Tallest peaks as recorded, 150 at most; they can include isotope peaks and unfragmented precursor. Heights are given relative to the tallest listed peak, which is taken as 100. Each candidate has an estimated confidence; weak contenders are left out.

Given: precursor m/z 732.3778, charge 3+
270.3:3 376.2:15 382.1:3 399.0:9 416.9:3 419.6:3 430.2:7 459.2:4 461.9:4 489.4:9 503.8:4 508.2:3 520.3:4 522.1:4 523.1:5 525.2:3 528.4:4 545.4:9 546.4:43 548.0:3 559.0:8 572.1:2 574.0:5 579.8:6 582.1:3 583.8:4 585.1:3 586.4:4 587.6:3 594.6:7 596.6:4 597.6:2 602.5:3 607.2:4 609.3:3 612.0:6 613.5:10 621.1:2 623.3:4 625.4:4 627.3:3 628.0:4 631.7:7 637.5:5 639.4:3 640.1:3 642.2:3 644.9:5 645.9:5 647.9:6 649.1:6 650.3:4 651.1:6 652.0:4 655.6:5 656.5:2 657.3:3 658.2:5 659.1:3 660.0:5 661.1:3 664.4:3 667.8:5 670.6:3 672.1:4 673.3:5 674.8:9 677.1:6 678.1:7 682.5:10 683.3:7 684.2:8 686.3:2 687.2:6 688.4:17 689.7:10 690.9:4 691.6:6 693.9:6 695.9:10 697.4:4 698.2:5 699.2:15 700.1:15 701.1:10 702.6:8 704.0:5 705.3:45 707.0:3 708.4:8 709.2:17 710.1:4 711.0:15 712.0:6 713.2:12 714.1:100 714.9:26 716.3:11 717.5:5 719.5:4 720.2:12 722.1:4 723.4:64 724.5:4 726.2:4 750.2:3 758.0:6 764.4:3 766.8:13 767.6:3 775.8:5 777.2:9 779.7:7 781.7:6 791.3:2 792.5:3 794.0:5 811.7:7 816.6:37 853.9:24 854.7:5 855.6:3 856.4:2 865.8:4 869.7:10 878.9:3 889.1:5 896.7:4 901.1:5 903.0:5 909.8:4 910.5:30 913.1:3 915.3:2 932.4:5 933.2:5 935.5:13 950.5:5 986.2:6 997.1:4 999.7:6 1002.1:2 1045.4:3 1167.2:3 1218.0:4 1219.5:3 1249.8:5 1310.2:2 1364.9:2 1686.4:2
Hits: {"(tmt)-TVDC(cam)TEAGEGDVSVGIK(tmt)": "confident, 99%"}
PTMs: a TMT 6/10/11-plex tag on the N-terminus, carbamidomethylation on C4 and a TMT 6/10/11-plex tag on K17
Precursor error: -3.5 ppm
Share of listed intensity explained: 27%
Bonds covered: 7 of 16
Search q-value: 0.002
Precursor neutral mass: 2194.112 Da
Residues whose order the peaks leave open: T1-V2, T5-E6, A7-V14
Fragment matches: 376.2 [y1], 489.4 [y2], 546.4 [y3], 430.2 [b2], 545.4 [b3], 705.3 [b4], 935.5 [b6], 853.9 [b15^2], 910.5 [b16^2], 723.4 [b12-18^2], 766.8 [b13-18^2], 816.6 [b14-18^2]

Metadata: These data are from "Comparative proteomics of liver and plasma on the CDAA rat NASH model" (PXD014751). The sample material stems from Rattus norvegicus. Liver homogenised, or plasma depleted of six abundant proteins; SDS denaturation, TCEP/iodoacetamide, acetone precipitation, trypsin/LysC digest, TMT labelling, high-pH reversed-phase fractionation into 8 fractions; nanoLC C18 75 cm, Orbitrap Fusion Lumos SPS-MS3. The sample: strain: Han Wistar (RjHan:WI); time: 12 weeks on diet; diet: CDAA and CSAA animals mixed in one TMT plex. Proteins were cut into peptides with trypsin. Tandem mass spectra were obtained on Orbitrap Fusion Lumos by means of CID fragmentation. Fragment tolerance: 0.5 m/z.